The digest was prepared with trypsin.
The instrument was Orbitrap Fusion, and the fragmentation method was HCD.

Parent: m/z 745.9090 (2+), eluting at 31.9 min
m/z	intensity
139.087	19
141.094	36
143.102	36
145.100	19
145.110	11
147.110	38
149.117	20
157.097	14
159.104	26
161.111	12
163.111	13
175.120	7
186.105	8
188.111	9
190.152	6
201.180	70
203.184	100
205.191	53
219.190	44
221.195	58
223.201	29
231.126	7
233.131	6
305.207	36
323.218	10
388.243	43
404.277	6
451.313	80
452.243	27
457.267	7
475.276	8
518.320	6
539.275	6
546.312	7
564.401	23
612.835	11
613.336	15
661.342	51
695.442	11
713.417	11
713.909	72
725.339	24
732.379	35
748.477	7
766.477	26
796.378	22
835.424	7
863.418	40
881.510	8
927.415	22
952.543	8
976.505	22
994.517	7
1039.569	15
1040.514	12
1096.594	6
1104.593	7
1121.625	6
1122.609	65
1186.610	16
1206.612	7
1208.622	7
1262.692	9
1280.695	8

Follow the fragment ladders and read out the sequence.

In neutral form, the 2+ precursor at m/z 745.9090 has a mass of 1489.803 Da.

Take water plus a proton (19.018) as the start and read the y series from the C-terminus:
y1 451.313: +432.295 = K(+304.21)
y2 564.401: +113.088 = L/I
y3 695.442: +131.041 = M
y4 766.477: +71.035 = A
y5 881.510: +115.033 = D
y6 952.543: +71.033 = A
y7 1039.569: +87.026 = S
The whole peptide (MH+) lies 451.24 above the last y ion, matching M(+15.99) with the terminal +304.21

For the b series, read from the N-terminus and start from a proton (1.007):
b1 452.243: +451.236 = M(+15.99) with the terminal +304.21
b2 539.275: +87.032 = S
b? 725.339: +186.064 = possibly W, or A + D, or E + G
b? 796.378: +71.039 = A
b? 927.415: +131.037 = M
b? 1040.514: +113.099 = L/I
What remains between the final b ion and the whole peptide (MH+, less water)? 432.29 = K(+304.21)

For the matched peptide, (itraq8)-M(ox)SADAMLK(itraq8), the calculated mass is 1489.809 Da. Telling L from I takes more than these masses.

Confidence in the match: 99%
Identified fragments: 451.31 = y1, 452.24 = b1, 475.28 = b2-CH4SO, 539.28 = b2, 564.40 = y2, 661.34 = b4-CH4SO, 695.44 = y3, 713.91 = prec-CH4SO^2, 725.34 = b4, 732.38 = b5-CH4SO, 766.48 = y4, 796.38 = b5, 863.42 = b6-CH4SO, 881.51 = y5, 927.42 = b6, 952.54 = y6, 976.51 = b7-CH4SO, 1039.57 = y7, 1040.51 = b7